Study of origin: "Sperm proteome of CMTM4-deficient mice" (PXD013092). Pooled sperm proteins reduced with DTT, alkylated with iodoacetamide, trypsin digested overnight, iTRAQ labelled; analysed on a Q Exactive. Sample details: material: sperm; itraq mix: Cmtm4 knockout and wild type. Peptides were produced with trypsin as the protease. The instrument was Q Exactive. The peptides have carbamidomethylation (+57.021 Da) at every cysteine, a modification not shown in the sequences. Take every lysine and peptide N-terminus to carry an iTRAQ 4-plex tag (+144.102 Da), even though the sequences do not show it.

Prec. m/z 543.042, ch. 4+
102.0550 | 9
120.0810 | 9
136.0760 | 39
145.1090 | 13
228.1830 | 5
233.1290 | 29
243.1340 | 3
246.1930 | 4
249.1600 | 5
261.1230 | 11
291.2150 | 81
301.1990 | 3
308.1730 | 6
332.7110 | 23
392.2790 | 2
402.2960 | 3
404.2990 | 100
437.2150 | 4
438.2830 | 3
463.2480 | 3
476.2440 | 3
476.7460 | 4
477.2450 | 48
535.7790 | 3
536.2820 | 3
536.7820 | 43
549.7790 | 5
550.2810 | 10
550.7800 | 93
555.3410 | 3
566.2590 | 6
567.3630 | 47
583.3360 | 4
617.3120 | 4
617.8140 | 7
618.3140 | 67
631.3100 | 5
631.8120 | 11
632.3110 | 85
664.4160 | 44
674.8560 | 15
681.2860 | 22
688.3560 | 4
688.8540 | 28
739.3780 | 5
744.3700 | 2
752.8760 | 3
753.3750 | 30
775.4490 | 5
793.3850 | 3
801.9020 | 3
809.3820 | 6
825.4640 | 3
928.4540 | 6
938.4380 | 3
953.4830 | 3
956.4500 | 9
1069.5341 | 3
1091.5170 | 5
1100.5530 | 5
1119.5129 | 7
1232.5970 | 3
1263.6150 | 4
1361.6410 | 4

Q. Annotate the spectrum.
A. y1+ (291.2150), y2+ (404.2990), y3+ (567.3630), y4+ (664.4160), y4++ (332.7110), b1+ (308.1730), b2+ (437.2150), b3+ (566.2590), b4+ (681.2860), b5+ (953.4830), b5++ (477.2450), b6+ (1100.5530), b6++ (550.7800), b7+ (1263.6150), b7++ (632.3110), b8++ (688.8540), b9++ (753.3750), b10++ (801.9020), y5-H2O+ (775.4490), b9-H2O++ (744.3700), b10-NH3++ (793.3850), internal PY-CO (233.1290), internal LE (243.1340), internal PY (261.1230), internal KFY (583.3360), imm(E) (102.0550), imm(F) (120.0810), imm(Y) (136.0760), whole tag (145.1090)

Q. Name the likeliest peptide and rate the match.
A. YEEDKFYLEPYLK, probability 99%

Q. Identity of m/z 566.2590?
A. The m/z 566.2590 peak is b3+, meaning the first 3 residues (YEE), charge 1+.

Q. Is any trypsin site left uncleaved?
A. The sequence shows 1: after K5.